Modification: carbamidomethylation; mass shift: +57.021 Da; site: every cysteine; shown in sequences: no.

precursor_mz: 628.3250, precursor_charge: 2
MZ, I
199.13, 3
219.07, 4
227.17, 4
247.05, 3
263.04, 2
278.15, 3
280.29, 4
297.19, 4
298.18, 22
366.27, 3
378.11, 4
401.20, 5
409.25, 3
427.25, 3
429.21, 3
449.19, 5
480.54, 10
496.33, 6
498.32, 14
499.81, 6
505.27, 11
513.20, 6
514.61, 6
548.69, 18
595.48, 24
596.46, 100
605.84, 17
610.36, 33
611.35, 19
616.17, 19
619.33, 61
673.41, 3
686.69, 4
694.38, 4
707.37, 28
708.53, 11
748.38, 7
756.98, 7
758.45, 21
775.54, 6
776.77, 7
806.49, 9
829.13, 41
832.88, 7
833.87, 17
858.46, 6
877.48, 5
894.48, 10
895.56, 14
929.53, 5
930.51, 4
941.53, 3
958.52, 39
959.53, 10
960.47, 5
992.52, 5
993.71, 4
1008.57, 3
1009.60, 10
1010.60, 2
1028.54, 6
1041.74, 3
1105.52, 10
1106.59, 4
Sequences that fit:
1. M[Oxidation]VNHFIAEFK[Label:2H(4)] - 0.99
Elemental formula: C58H82[2H]4N14O15S; Calculated monoisotopic mass: 1254.6369 Da; Matched intensity: 34%; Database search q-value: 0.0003; Protein: Heat shock cognate 71 kDa protein (HSPA8, P11142); Organism: Homo sapiens; Stretches of unproven order: M1-V2, F5-A7
Fragment annotation: 219.07 [a(2)], 247.05 [b(2)], 280.29 [y(2)-H2O], 298.18 [y(2)], 409.25 [y(3)-H2O], 427.25 [y(3)], 498.32 [y(4) or b(4)], 505.27 [y(8)++], 619.33 [parent-H2O++], 758.45 [y(6)], 877.48 [y(7)-H2O], 895.56 [y(7)], 941.53 [b(8)-NH3], 958.52 [b(8)], 959.53 [b(8) 13C], 992.52 [y(8)-NH3], 993.71 [y(8)-NH3 13C], 1009.60 [y(8)], 1010.60 [y(8) 13C], 1105.52 [b(9)], 1106.59 [b(9) 13C]

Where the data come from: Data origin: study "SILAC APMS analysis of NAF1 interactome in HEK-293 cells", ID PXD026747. The sample comes from Homo sapiens. SILAC (light/medium/heavy) GFP-Trap IP, SDS-PAGE, ten gel slices, in-gel trypsin digestion, nanoLC on LTQ Orbitrap Elite, CID in ion trap. Sample conditions: strain: Flp-In T-REx 293; material: cells; time: 3 h induction. The protease here was trypsin. Instrument = LTQ Orbitrap Elite. The fragment scans are low resolution (about ±0.5 m/z).